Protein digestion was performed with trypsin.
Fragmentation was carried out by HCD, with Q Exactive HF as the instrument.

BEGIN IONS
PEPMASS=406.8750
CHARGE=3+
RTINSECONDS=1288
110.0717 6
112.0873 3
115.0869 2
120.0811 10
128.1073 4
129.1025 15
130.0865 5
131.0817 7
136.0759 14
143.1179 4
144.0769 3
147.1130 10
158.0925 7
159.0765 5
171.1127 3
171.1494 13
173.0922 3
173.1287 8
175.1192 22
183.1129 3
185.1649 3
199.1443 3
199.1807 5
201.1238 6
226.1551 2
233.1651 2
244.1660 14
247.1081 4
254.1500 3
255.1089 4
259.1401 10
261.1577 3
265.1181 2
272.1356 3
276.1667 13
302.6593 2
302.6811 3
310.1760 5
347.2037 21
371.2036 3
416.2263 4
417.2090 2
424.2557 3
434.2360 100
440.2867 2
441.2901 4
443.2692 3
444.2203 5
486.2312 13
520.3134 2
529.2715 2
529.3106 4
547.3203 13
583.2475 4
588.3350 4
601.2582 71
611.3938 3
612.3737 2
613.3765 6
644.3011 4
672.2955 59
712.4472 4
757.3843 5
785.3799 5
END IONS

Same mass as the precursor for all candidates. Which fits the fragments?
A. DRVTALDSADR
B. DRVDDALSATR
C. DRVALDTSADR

Answer: B

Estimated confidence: confident
Annotated peaks: {"175.1192": "y1", "276.1667": "y2", "347.2037": "y3", "434.2360": "y4", "547.3203": "y5", "272.1356": "b2", "371.2036": "b3", "486.2312": "b4", "601.2582": "b5", "672.2955": "b6", "785.3799": "b7", "158.0925": "y1-NH3", "259.1401": "y2-NH3", "416.2263": "y4-H2O", "417.2090": "y4-NH3", "529.3106": "y5-H2O", "255.1089": "b2-NH3", "583.2475": "b5-H2O", "644.3011": "a6", "757.3843": "a7", "131.0817": "int SA-CO", "159.0765": "int SA", "173.0922": "int AT", "173.1287": "int LS-CO", "183.1129": "int LS-H2O", "201.1238": "int LS", "112.0873": "imm R-NH3"}